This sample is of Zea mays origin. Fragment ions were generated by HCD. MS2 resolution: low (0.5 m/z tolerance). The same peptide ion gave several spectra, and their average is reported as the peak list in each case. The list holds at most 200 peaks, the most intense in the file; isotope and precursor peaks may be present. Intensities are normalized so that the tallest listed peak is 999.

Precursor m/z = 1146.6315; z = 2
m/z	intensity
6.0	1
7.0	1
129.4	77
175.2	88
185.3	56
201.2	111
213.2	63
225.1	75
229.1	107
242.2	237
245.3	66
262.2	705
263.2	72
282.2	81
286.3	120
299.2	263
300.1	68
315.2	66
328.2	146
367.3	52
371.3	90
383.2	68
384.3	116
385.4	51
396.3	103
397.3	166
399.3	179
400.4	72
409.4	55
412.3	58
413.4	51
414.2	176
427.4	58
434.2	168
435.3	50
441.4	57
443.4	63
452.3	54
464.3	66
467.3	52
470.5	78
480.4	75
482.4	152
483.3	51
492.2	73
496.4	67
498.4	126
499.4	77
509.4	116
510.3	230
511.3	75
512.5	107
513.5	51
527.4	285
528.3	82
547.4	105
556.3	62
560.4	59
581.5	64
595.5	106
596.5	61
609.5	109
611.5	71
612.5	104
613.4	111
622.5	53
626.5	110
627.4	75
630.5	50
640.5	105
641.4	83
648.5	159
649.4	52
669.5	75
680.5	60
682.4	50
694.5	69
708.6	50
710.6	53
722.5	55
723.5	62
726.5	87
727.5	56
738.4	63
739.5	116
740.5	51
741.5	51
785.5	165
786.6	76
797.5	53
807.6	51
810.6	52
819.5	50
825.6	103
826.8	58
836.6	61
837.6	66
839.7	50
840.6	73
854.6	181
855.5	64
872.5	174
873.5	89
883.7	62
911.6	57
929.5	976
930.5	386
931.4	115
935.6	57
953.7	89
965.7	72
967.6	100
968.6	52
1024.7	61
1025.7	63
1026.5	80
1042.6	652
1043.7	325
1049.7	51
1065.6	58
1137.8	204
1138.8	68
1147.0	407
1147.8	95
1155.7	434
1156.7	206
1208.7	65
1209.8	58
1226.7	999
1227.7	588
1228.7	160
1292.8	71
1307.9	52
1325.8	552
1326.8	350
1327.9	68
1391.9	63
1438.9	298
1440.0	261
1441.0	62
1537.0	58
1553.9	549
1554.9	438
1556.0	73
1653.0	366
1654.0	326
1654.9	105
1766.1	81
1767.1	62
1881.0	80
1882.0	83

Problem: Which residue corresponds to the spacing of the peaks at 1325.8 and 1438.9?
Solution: The interval measures 113.1 and matches leucine or isoleucine (L/I), residue mass 113.1.

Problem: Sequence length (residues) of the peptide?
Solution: Number of residues: 22.

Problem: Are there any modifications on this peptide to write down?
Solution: None.

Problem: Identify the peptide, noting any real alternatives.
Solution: {"LQGLDIVDLVALLGSHTIGDSR": 0.98}

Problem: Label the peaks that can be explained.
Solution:
* 1226.7 = y12
* 929.5 = y9
* 262.2 = y2
* 1042.6 = y10
* 1227.7 = y12+i
* 1325.8 = y13
* 1553.9 = y15
* 1554.9 = y15+i
* 1155.7 = y11
* 930.5 = y9+i
* 1653.0 = y16
* 1326.8 = y13+i
* 1654.0 = y16+i
* 1043.7 = y10+i
* 1438.9 = y14
* 527.4 = b5
* 299.2 = b3
* 1440.0 = y14+i
* 242.2 = b2
* 510.3 = b5-NH3
* 1156.7 = y11+i
* 854.6 = b8
* 872.5 = y8
* 434.2 = y4
* 785.5 = y7
* 648.5 = y6
* 509.4 = b5-H2O
* 739.5 = b7
* 384.3 = a4
* 640.5 = b6
* 547.4 = y5
* 612.5 = a6
* 967.6 = b9
* 873.5 = y8+i
* 175.2 = y1
* 1882.0 = y18+i
* 528.3 = b5+i
* 282.2 = b3-NH3
* 1766.1 = y17
* 1881.0 = y18
* 786.6 = y7+i
* 225.1 = b2-NH3
* 511.3 = b5-NH3+i
* 245.3 = y2-NH3
* 837.6 = b8-NH3
* 1208.7 = y12-H2O
* 1767.1 = y17+i
* 883.7 = y17(2+)
* 1024.7 = y10-H2O
* 836.6 = b8-H2O
* 412.3 = b4
* 911.6 = y9-H2O
* 722.5 = b7-NH3
* 622.5 = b6-H2O
* 649.4 = y6+i
* 968.6 = b9+i
* 740.5 = b7+i
* 1049.7 = b10-NH3
* 435.3 = y4+i
* 630.5 = y6-H2O

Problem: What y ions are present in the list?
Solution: y1, y2, y4, y5, y6, y7, y8, y9, y10, y11, y12, y13, y14, y15, y16, y17 and y18.